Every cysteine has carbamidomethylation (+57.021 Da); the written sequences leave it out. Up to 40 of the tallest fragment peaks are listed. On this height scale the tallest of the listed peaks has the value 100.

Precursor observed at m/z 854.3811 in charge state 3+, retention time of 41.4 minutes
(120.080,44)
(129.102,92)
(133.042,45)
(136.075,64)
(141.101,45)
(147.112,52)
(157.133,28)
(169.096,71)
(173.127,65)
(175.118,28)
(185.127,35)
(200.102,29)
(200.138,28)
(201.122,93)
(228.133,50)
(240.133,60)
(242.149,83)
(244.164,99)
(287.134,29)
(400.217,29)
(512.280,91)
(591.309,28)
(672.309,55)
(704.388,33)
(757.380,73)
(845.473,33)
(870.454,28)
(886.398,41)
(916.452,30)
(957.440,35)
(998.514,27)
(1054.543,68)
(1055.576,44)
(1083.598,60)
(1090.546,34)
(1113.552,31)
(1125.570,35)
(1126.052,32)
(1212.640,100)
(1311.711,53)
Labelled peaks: 147.112 [y1], 244.164 [y2], 512.280 [y5], 672.309 [y6], 886.398 [y8], 957.440 [y9], 242.149 [b2], 1113.552 [b10], 129.102 [y1-H2O], 133.042 [imm. C(cam)]
Putative IDs:
1. IQVDVLDCLGCGNCADVCPGNPK	90%
Chemical formula: C103H169N31O37S4 | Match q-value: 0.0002 | Observed mass: 2560.121 Da | Order taken from the database: I1-Q2, V3-G10, C11-C14, D16-V17, P19-N21

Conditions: Sample conditions: organism: human gut metagenome; material: feces (ex vivo cultured gut microbiota). Proteins were proteolysed with trypsin. Tandem mass spectra were obtained on Orbitrap Exploris 480 by means of HCD fragmentation.